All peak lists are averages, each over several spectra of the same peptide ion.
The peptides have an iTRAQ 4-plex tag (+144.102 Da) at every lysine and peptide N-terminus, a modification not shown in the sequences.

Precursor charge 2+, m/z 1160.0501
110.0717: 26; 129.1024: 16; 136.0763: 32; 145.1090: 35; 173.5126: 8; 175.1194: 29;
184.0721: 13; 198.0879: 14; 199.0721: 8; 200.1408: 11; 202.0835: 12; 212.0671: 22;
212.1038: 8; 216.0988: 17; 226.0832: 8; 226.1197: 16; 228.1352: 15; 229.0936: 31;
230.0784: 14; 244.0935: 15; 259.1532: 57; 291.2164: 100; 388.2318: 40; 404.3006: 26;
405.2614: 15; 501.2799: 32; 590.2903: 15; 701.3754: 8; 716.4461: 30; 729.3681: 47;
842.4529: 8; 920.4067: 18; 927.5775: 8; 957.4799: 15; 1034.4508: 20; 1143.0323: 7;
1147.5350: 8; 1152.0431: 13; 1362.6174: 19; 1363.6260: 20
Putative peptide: NLENNIDNTINSNESDVNR 0.99
Formula: C89[13C]3H151N30[15N]O39
Calculated mass: 2318.0856 Da
Explained intensity: 43%
Taxon: Plasmodium falciparum
Fragment ions: b1 (259.1532), b5 (729.3681), y3 (388.2318), cleaved tag (145.1090), b3 (501.2799), y1 (175.1194), y12 M+1 (1363.6260), y9 (1034.4508), y12 (1362.6174), y8 (920.4067), b7 (957.4799), y5 (590.2903), b6 (842.4529), a5 (701.3754), y10 (1147.5350)

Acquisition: The sample comes from Plasmodium falciparum. Fragmented using HCD.